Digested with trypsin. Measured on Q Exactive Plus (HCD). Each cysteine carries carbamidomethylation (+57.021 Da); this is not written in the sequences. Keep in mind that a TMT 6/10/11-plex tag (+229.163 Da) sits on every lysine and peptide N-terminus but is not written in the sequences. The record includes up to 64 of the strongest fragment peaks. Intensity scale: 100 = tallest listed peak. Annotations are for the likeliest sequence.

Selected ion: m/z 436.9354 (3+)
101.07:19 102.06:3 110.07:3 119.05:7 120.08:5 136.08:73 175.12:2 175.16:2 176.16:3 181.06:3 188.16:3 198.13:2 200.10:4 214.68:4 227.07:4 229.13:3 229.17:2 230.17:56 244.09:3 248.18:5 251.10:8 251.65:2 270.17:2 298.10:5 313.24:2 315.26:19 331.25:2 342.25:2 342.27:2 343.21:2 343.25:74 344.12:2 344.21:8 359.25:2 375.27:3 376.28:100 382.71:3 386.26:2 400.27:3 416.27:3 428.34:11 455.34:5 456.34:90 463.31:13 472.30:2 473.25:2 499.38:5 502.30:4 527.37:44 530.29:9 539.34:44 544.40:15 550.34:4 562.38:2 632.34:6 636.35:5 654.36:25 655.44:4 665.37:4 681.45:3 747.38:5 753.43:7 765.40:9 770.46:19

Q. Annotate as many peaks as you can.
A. 376.28 -> y1, 539.34 -> y2, 270.17 -> y2(2+), 654.36 -> y3, 343.25 -> b1, 456.34 -> b2, 527.37 -> b3, 655.44 -> b4, 770.46 -> b5, 359.25 -> y1-NH3, 636.35 -> y3-H2O, 765.40 -> y4-NH3, 382.71 -> y4-H2O(2+), 753.43 -> b5-NH3, 315.26 -> a1, 428.34 -> a2, 499.38 -> a3, 200.10 -> AQ internal, 244.09 -> QD internal, 101.07 -> imm. Q, 136.08 -> imm. Y, 230.17 -> cleaved tag

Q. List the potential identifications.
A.
* LIAQDYK | 99%